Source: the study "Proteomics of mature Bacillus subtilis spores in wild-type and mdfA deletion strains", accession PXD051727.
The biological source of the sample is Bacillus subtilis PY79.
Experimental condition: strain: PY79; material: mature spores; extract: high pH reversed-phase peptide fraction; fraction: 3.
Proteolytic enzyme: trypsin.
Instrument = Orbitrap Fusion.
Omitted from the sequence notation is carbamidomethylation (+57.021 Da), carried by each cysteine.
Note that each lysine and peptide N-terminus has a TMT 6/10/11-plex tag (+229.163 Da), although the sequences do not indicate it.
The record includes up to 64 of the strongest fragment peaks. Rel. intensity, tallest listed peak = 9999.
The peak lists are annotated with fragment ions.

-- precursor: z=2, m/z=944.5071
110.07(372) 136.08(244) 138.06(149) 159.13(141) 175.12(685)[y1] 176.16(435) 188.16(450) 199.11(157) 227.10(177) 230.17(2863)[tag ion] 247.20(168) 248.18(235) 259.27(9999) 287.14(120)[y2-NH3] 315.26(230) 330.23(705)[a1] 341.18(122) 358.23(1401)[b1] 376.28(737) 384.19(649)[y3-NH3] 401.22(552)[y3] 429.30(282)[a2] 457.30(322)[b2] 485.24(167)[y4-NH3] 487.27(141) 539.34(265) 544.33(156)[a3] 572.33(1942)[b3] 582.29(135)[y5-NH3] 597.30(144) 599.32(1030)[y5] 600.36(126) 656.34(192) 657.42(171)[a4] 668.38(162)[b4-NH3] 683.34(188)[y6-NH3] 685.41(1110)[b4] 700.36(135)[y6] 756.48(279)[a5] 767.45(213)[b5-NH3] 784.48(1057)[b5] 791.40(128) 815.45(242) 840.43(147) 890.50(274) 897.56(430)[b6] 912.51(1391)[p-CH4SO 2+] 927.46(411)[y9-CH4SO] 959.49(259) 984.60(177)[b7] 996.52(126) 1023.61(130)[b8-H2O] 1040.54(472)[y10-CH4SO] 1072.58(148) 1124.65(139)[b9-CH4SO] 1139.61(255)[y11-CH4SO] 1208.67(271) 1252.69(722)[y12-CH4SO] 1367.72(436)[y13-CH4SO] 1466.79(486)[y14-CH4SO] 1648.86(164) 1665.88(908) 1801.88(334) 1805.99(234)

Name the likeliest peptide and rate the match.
{"QVDLVLSGM[Oxidation]TPTPER": 0.99}